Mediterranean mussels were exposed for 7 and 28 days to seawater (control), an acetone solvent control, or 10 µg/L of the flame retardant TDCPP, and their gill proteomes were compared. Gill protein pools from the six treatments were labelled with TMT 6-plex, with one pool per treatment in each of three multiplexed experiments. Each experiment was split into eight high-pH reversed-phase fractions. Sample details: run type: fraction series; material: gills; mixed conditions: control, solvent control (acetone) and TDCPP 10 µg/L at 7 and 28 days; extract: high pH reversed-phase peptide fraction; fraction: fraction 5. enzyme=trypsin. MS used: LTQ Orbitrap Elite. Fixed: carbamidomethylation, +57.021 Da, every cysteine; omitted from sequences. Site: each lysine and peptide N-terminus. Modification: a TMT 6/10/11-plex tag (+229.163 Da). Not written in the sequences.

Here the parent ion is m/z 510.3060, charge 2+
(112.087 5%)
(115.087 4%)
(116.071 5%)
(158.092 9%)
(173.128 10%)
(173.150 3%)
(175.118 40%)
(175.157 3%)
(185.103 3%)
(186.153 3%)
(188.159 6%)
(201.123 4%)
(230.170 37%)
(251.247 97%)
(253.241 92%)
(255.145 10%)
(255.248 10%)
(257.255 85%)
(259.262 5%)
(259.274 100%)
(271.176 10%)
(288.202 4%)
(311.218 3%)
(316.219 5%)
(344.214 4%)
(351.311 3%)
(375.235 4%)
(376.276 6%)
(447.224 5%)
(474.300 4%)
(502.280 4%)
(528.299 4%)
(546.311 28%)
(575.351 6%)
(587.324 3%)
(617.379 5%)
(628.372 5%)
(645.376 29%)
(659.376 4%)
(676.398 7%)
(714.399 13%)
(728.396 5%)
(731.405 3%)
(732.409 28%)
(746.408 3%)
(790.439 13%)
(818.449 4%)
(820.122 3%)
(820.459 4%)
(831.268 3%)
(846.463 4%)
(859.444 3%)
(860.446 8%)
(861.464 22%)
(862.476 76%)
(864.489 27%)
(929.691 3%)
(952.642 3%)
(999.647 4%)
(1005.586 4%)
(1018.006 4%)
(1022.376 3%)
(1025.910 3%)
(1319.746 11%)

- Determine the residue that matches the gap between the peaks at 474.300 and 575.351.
  Gap of 101.051 observed, consistent with residue mass 101.048 for threonine (T).

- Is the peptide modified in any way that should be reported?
  Negative.

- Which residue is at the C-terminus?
  Arginine [R].

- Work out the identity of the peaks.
  175.118 y_1 +R
288.202 y_2 +L
375.235 y_3 +S
474.300 y_4 +V
575.351 y_5 +T
676.398 y_6 +T
344.214 b_1 +N
546.311 b_3 +TT
645.376 b_4 +V
732.409 b_5 +S
158.092 y_1-NH3
271.176 y_2-NH3
659.376 y_6-NH3
528.299 b_3-H2O
714.399 b_5-H2O
316.219 a_1
617.379 a_4
112.087 imm R-NH3
230.170 intact tag

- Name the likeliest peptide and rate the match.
  1) NTTVSLR | almost certain, 99%

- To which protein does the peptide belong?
  Ribosomal protein L15 (MGAL_10B017926, A0A8B6GIJ9), residues 201 to 207.

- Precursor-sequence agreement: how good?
  By calculation the m/z is 510.3060, which means an error of 0.0 ppm.

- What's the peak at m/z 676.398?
  Assignment for m/z 676.398: y_6, i.e. the last 6 residues (TTVSLR), charge 1+.